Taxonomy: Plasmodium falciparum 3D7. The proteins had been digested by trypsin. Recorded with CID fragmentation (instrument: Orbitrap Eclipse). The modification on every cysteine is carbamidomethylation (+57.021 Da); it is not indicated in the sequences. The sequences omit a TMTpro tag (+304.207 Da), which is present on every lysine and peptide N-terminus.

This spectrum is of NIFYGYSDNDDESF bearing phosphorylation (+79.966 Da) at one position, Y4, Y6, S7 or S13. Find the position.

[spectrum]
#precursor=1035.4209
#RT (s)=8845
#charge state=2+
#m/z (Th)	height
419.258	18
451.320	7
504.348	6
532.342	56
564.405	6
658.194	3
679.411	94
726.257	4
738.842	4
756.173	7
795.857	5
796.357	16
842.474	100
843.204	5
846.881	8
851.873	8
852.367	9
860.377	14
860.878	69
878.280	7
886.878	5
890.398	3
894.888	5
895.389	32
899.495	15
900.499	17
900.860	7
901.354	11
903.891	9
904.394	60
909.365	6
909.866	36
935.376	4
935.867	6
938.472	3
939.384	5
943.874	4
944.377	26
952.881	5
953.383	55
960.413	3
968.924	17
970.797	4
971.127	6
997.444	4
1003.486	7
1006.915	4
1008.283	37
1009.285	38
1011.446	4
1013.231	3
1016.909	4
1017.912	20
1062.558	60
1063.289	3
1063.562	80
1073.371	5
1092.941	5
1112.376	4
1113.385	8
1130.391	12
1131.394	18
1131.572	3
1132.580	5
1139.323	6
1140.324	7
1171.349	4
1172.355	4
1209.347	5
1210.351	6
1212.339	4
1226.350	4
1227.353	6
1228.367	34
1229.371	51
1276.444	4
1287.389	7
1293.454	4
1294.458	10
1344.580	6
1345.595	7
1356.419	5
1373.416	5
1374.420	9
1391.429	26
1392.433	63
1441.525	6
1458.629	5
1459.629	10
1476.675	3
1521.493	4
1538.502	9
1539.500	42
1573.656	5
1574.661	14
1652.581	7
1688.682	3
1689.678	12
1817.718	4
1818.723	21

Judged by y8+ at 1008.283 and b6+ at 1062.558, the fit is to S7 and not to Y6. b4+ at 842.474, y8+ at 1008.283 and b6+ at 1062.558 will fit S7 but will not fit Y4. What is seen for b8+ at 1344.580, b9+ at 1458.629 and b10+ at 1573.656 fits S7 and does not fit S13. The site is S7, that is, NIFYGYS(+79.97)DNDDESF.

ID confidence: 99%
Interpreted peaks: b4+ (842.474); b3+ (679.411); b6+ (1062.558); b2+ (532.342); y10+ isotope (1229.371); y8+ isotope (1009.285); y8+ (1008.283); y10+ (1228.367); y11+ (1391.429); b1+ (419.258); b5+ isotope (900.499); b5+ (899.495); y10-H3PO4+ (1130.391); y12+ (1538.502); b8+ isotope (1345.595); y10-H2O+ (1210.351); a2+ (504.348); b8+ (1344.580); y11-H2O+ (1373.416); y9-H3PO4+ (1073.371); b10+ (1573.656); b9+ (1458.629); y11-H3PO4+ (1293.454); y9+ isotope (1172.355); y6+ (726.257); y9+ (1171.349); b12+ (1817.718); b7-H3PO4+ (1131.572); b11+ (1688.682)